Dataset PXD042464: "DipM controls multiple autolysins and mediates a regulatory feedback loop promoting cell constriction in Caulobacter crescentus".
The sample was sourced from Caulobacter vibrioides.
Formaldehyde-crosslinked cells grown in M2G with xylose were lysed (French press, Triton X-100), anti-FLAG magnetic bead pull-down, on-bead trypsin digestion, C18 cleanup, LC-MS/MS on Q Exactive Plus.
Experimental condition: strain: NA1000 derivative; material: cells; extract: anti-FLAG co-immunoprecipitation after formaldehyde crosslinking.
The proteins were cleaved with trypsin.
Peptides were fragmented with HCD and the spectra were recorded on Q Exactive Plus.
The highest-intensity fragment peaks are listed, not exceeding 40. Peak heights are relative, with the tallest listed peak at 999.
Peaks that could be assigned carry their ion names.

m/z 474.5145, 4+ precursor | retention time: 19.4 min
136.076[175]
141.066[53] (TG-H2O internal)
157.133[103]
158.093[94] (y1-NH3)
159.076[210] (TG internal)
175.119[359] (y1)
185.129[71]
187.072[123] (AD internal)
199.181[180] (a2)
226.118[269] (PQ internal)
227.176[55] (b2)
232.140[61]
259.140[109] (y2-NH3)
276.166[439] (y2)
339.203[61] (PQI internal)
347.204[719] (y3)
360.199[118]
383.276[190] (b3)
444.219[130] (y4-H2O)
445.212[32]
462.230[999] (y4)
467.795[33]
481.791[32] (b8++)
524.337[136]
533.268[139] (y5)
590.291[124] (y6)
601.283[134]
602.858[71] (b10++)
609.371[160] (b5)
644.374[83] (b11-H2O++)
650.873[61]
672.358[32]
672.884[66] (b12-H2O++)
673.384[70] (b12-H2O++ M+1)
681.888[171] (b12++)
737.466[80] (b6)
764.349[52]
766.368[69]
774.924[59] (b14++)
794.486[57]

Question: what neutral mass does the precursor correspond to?
1894.029 Da, found by subtracting 1.00728 from the m/z and multiplying the difference by 4.

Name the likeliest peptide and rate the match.
#1 LIRPEKPQIETGADATR: almost certain

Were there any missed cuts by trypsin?
Zero missed sites.